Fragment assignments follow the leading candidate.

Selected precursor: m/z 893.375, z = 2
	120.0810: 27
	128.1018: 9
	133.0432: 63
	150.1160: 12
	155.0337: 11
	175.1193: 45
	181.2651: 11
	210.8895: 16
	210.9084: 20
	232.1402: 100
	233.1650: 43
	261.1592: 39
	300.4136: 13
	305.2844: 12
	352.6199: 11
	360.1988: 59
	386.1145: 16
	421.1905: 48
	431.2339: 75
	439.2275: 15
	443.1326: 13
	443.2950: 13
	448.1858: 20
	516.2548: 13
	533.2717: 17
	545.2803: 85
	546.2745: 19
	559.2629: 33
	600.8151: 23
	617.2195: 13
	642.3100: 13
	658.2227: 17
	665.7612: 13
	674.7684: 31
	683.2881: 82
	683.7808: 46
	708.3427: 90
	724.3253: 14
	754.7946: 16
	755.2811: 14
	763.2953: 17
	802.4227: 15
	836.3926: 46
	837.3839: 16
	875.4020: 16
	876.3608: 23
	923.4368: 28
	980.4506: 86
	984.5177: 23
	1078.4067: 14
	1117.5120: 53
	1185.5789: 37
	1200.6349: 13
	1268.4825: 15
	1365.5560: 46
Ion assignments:
- y1, 175.1193
- y2, 232.1402
- y3, 360.1988
- y4, 431.2339
- y5, 545.2803
- y6, 708.3427
- y7, 836.3926
- y8, 923.4368
- y9, 980.4506
- y10, 1117.5120
- y10^2+, 559.2629
- y11, 1268.4825
- y12, 1365.5560
- y12^2+, 683.2881
- y13^2+, 763.2953
- b2, 261.1592
- b3, 421.1905
- b9, 1078.4067
- y12-NH3^2+, 674.7684
- y13-NH3^2+, 754.7946
- a2, 233.1650
- PC(+47.98)H internal, 386.1145
- PC(+47.98)HG internal, 443.1326
- PC(+47.98)HGSQ internal, 658.2227
- imm F, 120.0810
- imm C(cam), 133.0432
Proposed sequence: FLC(+57.02)PC(+47.98)HGSQYNAQGR, probability 0.90
Modified residues: carbamidomethylation on C3 and trioxidation on C5; Elemental formula: C73H108N24O25S2; Observed mass: 1784.735 Da; Residues the ladder does not order: F1-L2

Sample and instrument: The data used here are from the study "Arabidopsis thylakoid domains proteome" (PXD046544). organism=Arabidopsis thaliana. Experimental condition: strain: Col-0; genotype: wild type; material: thylakoid stroma lamellae fraction. Protease for the digest: trypsin. Instrument: Q Exactive (fragmentation by HCD).